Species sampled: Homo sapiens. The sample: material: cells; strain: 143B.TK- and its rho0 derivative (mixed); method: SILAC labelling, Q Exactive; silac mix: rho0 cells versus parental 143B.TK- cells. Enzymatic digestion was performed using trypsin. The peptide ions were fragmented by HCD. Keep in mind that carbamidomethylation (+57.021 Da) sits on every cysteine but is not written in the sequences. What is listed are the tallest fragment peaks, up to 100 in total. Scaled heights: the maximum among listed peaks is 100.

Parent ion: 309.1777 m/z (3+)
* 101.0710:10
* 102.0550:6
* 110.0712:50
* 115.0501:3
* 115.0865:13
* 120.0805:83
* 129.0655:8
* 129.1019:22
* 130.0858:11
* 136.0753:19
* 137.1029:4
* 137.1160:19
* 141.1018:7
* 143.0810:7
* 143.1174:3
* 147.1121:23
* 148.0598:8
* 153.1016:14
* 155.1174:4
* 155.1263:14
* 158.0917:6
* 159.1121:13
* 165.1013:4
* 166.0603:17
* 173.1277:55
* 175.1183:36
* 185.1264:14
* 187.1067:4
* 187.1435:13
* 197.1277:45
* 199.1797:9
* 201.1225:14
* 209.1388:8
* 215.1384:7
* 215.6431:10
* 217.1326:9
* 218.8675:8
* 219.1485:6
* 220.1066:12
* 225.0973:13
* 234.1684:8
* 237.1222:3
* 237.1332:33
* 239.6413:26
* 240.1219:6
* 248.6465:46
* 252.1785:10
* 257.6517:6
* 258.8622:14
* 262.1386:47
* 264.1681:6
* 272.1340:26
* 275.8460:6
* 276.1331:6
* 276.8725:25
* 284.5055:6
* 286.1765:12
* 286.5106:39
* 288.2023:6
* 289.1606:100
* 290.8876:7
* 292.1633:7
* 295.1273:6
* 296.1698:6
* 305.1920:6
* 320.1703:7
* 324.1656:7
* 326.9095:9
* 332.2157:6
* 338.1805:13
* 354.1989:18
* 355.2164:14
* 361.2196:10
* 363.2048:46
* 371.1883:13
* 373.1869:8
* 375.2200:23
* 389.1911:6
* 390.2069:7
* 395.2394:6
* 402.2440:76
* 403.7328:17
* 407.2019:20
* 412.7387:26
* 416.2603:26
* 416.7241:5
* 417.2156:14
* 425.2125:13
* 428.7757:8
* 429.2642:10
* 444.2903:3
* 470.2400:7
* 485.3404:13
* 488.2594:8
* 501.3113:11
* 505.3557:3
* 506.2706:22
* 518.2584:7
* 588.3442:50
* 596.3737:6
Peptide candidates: {"TVHSVLNR": 0.65, "TVHSVINR": 0.30}
These differ only by I and L, which have the same mass.
Fragment ions, taking the likeliest candidate: 175.1183 (y1); 289.1606 (y2); 402.2440 (y3); 501.3113 (y4); 588.3442 (y5); 363.2048 (y6(2+)); 412.7387 (y7(2+)); 201.1225 (b2); 338.1805 (b3); 425.2125 (b4); 158.0917 (y1-NH3); 272.1340 (y2-NH3); 354.1989 (y6-H2O(2+)); 403.7328 (y7-H2O(2+)); 320.1703 (b3-H2O); 407.2019 (b4-H2O); 506.2706 (b5-H2O); 173.1277 (a2); 324.1656 (int(VHS)); 110.0712 (immonium H)